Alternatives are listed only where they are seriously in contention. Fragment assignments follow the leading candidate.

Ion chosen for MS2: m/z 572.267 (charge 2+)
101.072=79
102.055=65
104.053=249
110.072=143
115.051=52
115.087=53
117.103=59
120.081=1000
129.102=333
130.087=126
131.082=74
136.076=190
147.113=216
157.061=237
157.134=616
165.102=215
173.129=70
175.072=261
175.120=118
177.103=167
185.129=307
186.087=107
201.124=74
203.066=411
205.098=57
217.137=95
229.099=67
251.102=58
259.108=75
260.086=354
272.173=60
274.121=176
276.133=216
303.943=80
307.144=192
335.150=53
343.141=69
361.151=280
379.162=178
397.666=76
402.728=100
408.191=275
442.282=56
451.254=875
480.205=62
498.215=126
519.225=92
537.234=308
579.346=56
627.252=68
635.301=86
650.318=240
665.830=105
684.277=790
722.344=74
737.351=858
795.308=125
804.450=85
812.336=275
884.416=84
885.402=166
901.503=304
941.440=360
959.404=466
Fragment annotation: 175.120 = y1 +R, 335.150 = y2 +C[Carbamidomethyl], 498.215 = y3 +Y, 627.252 = y4 +E, 684.277 = y5 +G, 812.336 = y6 +Q, 959.404 = y7 +F, 480.205 = y7²⁺, 185.129 = b2 +AI, 795.308 = y6-NH3, 397.666 = y6-H2O²⁺, 157.134 = a2, 101.072 = Q immonium, 102.055 = E immonium, 120.081 = F immonium, 136.076 = Y immonium
Rank 1: AIFQGEYC[Carbamidomethyl]R, 99%
Modifications: carbamidomethylation on C8; Molecular formula: C50H74N14O15S; Theoretical neutral mass: 1142.5179 Da; Protein match: Tubulointerstitial nephritis antigen-like (Tinag, Q9WUR0); Residues: 49-57; Organism: Mus musculus
Probably co-isolated: SDGFSIETC[Carbamidomethyl]K [z=2] - 147.113 = y1, 203.066 = b2, 260.086 = b3, 307.144 = y2, 408.191 = y3, 537.234 = y4, 650.318 = y5, 737.351 = y6, 884.416 = y7, 941.440 = y8

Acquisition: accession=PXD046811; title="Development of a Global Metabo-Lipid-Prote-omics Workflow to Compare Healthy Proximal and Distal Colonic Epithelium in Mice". Sample from Mus musculus. For digestion, trypsin was used. Note that the data were acquired on Q Exactive HF-X with HCD fragmentation.